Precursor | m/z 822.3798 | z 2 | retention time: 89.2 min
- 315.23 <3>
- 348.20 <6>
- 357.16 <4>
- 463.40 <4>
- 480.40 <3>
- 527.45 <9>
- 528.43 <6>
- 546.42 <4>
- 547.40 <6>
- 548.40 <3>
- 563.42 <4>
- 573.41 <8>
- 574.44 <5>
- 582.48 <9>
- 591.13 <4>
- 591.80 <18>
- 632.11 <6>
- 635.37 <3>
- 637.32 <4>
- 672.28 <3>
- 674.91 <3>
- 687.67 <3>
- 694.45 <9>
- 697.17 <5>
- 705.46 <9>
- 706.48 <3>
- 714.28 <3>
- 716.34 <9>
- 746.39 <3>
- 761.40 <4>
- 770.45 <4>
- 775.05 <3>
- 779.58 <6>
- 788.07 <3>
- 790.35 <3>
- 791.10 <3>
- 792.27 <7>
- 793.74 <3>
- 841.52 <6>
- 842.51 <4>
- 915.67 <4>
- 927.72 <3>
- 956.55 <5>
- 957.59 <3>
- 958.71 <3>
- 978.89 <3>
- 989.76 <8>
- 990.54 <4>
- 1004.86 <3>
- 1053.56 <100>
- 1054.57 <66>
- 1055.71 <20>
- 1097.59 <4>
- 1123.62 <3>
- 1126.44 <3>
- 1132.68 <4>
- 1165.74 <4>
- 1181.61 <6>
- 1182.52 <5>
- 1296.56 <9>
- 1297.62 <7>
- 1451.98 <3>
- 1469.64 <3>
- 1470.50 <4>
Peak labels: 547.40 is y4; 694.45 is y5 +M(ox); 841.52 is y6 +F; 956.55 is y7 +D; 1053.56 is y8 +P; 527.45 is y8++; 1181.61 is y9 +Q; 1296.56 is y10 +D; 705.46 is y11++ +L; 348.20 is b3 +AYL; 463.40 is b4 +D; 1097.59 is b9; 1469.64 is b12 +QML; 582.48 is y9-H2O++; 573.41 is b5-H2O; 563.42 is a5; 548.40 is y4 isotope; 842.51 is y6 isotope; 957.59 is y7 isotope; 1054.57 is y8 isotope; 1182.52 is y9 isotope; 1297.62 is y10 isotope
Candidates:
- AYLDQPDFM(ox)QMLR | highly likely, 90%
- AYLDQPDFMQM(ox)LR | less likely, 10%
Calculated mass: 1642.7483 Da
Mass error: -2.0 ppm
Bond coverage: 9 of 12
Neutral mass: 1642.745 Da
Stretches of unproven order: A1-Y2, Q10-L12

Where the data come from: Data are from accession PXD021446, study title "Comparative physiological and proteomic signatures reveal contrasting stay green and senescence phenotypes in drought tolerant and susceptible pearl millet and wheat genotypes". Species listed for the study: Triticum aestivum and [Pennisetum] glaucum subsp. monodii. Conditions of this sample: extract: total protein, SDS-PAGE pre-fractionated, in-gel tryptic digest. The peptides come from proteins digested with trypsin. The instrument in this experiment was LTQ Orbitrap Elite; ions were fragmented by CID. MS2 resolution: low (0.5 m/z tolerance).